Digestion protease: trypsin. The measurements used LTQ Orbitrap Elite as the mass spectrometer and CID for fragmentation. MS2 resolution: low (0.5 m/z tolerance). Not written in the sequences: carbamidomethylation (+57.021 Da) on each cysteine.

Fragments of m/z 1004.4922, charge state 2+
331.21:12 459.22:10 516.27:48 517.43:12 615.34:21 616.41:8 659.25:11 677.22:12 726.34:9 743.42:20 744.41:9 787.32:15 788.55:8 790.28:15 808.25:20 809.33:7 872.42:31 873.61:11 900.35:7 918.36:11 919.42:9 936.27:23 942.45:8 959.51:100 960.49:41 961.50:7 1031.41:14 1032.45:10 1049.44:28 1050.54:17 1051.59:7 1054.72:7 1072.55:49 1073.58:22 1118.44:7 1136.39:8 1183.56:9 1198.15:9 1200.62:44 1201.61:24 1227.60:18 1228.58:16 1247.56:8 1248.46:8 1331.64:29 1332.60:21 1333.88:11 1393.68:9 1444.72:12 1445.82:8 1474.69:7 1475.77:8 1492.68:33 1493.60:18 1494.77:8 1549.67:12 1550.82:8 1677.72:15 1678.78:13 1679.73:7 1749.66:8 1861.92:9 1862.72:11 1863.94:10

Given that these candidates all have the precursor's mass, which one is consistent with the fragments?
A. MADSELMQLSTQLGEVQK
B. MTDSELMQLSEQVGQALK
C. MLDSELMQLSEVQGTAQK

B
Ion matches (b and y): 2 for A, 22 for B and 1 for C.

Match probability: 99%
Fragment assignments: 331.21 is y(3) | 459.22 is y(4) | 516.27 is y(5) | 517.43 is y(5) isotope | 615.34 is y(6) | 616.41 is y(6) isotope | 659.25 is b(6)-H2O | 677.22 is b(6) | 726.34 is y(7)-NH3 | 743.42 is y(7) | 744.41 is y(7) isotope | 787.32 is y(14)++ | 790.28 is b(7)-H2O | 808.25 is b(7) | 809.33 is b(7) isotope | 872.42 is y(8) | 873.61 is y(8) isotope | 918.36 is b(8)-H2O | 936.27 is b(8) | 942.45 is y(9)-NH3 | 959.51 is y(9) | 960.49 is y(9) isotope | 1031.41 is b(9)-H2O | 1032.45 is b(9)-H2O isotope | 1049.44 is b(9) | 1050.54 is b(9) isotope | 1054.72 is y(10)-H2O | 1072.55 is y(10) | 1073.58 is y(10) isotope | 1118.44 is b(10)-H2O | 1136.39 is b(10) | 1183.56 is y(11)-NH3 | 1200.62 is y(11) | 1201.61 is y(11) isotope | 1247.56 is b(11)-H2O | 1331.64 is y(12) | 1332.60 is y(12) isotope | 1393.68 is b(12) | 1444.72 is y(13) | 1445.82 is y(13) isotope | 1474.69 is b(13)-H2O | 1492.68 is b(13) | 1493.60 is b(13) isotope | 1549.67 is b(14) | 1550.82 is b(14) isotope | 1677.72 is b(15) | 1678.78 is b(15) isotope | 1861.92 is b(17) | 1862.72 is b(17) isotope